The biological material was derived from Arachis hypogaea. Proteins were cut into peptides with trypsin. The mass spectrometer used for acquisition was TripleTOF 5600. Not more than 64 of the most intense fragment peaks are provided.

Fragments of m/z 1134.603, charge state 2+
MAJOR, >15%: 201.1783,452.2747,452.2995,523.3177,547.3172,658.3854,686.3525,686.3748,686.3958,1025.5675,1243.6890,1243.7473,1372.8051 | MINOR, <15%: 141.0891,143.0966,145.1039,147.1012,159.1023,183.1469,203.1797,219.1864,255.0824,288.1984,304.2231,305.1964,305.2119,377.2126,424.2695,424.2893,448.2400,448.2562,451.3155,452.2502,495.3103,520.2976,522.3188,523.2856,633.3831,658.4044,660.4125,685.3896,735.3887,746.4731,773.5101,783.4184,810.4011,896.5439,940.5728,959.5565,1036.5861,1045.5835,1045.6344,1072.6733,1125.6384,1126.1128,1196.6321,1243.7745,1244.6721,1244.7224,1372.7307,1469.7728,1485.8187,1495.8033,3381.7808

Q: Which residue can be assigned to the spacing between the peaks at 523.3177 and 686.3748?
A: Delta = 163.0571; match: tyrosine (Y) (residue mass 163.0633).

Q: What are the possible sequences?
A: (itraq8)-FAYPLEGNLGEIIVATTR
Estimated probability: 99%
Alternative assignments: none found

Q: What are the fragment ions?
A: 305.2119 intact tag, 377.2126 y3+, 424.2893 a1+, 448.2562 y4+, 452.2747 b1+, 523.3177 b2+, 547.3172 y5+, 658.3854 a3+, 660.4125 y6+, 686.3748 b3+, 783.4184 y15-NH3++, 959.5565 y9+, 1025.5675 b6+, 1125.6384 precursor-H2O++, 1126.1128 precursor-NH3++, 1196.6321 b8+, 1243.6890 y12+, 1372.7307 y13+, 1485.8187 y14+

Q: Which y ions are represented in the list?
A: y3, y4, y5, y6, y9, y12, y13 and y14.

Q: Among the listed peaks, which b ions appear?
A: b1, b2, b3, b6 and b8.

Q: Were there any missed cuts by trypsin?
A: No.

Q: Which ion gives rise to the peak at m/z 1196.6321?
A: The signal at m/z 1196.6321 corresponds to b8+, namely the first 8 residues (FAYPLEGN), charge 1+.